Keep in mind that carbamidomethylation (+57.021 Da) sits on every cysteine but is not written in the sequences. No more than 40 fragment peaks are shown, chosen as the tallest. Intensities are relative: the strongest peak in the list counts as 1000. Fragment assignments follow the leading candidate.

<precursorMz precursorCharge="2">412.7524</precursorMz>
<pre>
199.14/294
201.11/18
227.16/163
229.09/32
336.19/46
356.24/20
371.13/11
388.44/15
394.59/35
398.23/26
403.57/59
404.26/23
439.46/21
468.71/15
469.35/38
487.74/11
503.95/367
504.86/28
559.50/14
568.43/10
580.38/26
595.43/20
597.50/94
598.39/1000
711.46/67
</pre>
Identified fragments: a2 = 199.14, b2 = 227.16, y5-H2O = 580.38, y5 = 598.39, y6 = 711.46
Assignment: LIELSNK[+8.0142] (secure, 98%)
Chemical formula: C30[13C]6H65N7[15N]2O12
Precursor error: +0.9 ppm
Share of listed intensity explained: 63%
Cleavages seen: 2 of 6
Measured neutral mass: 823.490 Da

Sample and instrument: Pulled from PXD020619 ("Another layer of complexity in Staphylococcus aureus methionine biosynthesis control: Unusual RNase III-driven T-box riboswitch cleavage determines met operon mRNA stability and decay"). Biological source: Staphylococcus aureus subsp. aureus str. Newman. The study examines how a T-box riboswitch and RNase III/RNase J-mediated RNA decay control the methionine biosynthesis operon metICFE-mdh in Staphylococcus aureus. For proteomics, bacteria grown in chemically defined medium without methionine were given methionine and sampled over time, both for label-free protein quantification and for protein half-life determination by a SILAC-style heavy/light arginine and lysine medium switch. Digestion was done with trypsin. The spectra were recorded with CID fragmentation. Fragment tolerance: 0.5 m/z.